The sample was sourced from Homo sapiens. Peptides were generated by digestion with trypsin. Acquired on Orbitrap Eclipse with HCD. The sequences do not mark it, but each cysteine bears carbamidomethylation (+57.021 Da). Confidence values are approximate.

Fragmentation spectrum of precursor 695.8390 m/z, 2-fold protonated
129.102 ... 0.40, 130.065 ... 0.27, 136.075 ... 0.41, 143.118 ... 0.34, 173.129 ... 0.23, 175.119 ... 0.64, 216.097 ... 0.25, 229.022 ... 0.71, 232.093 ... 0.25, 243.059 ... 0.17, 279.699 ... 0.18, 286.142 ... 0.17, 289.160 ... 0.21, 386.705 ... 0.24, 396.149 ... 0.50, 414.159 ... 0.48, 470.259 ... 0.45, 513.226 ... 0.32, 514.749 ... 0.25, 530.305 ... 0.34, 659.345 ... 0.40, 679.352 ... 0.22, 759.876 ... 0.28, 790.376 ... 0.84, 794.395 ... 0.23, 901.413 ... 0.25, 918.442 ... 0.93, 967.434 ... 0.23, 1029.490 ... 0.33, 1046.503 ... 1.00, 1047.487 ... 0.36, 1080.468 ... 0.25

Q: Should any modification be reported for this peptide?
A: Nope.

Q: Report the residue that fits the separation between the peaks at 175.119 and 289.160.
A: Taking the difference yields 114.041, in agreement with asparagine (N), residue mass 114.043.

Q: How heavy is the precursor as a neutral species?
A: Result 1389.663 Da; calc: (m/z − 1.00728) × 2.

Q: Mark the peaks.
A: y1 = 175.12, y2 = 289.16, y4 = 530.31, y5 = 659.35, y6 = 790.38, y7 = 918.44, y8 = 1046.50, b3 = 232.09, y7-NH3 = 901.41, y8-NH3 = 1029.49, y8-H2O^2 = 514.75

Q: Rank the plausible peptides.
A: SGSIQQMEQLNR [99%]